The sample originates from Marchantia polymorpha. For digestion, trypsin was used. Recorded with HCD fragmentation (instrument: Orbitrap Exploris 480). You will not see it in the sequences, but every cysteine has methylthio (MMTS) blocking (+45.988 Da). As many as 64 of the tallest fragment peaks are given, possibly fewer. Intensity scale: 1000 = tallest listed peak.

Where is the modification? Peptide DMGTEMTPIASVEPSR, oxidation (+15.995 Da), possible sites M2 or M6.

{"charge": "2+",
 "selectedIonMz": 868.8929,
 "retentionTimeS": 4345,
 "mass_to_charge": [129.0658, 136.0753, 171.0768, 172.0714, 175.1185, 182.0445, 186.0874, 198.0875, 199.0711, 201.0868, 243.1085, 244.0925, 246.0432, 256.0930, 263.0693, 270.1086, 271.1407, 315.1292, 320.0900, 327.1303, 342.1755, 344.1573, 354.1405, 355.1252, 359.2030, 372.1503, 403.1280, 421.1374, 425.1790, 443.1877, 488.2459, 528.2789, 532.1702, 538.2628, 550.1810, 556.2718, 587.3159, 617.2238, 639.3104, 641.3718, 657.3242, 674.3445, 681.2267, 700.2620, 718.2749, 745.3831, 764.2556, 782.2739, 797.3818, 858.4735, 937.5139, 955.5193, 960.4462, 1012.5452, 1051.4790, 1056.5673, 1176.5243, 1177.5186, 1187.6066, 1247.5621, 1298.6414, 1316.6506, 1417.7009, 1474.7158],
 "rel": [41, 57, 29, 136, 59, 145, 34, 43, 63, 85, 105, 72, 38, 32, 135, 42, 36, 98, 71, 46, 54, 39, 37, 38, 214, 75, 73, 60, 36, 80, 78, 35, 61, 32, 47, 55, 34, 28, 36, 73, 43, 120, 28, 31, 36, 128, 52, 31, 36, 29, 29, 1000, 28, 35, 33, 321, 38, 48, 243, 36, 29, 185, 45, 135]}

b(2) at 263.0693, y(11) at 1187.6066 and y(12) at 1316.6506: consistent with M2, not with M6. Result: site M2, DM[Oxidation]GTEMTPIASVEPSR.

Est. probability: 99%
Peak identities:
175.1185: y(1)
359.2030: y(3)
488.2459: y(4)
587.3159: y(5)
674.3445: y(6)
745.3831: y(7)
858.4735: y(8)
955.5193: y(9)
1056.5673: y(10)
1187.6066: y(11)
1316.6506: y(12)
1417.7009: y(13)
1474.7158: y(14)
263.0693: b(2)
320.0900: b(3)
421.1374: b(4)
550.1810: b(5)
681.2267: b(6)
782.2739: b(7)
342.1755: y(3)-NH3
657.3242: y(6)-NH3
937.5139: y(9)-H2O
1298.6414: y(12)-H2O
199.0711: b(2)-CH4SO
256.0930: b(3)-CH4SO
403.1280: b(4)-H2O
532.1702: b(5)-H2O
617.2238: b(6)-CH4SO
718.2749: b(7)-CH4SO
764.2556: b(7)-H2O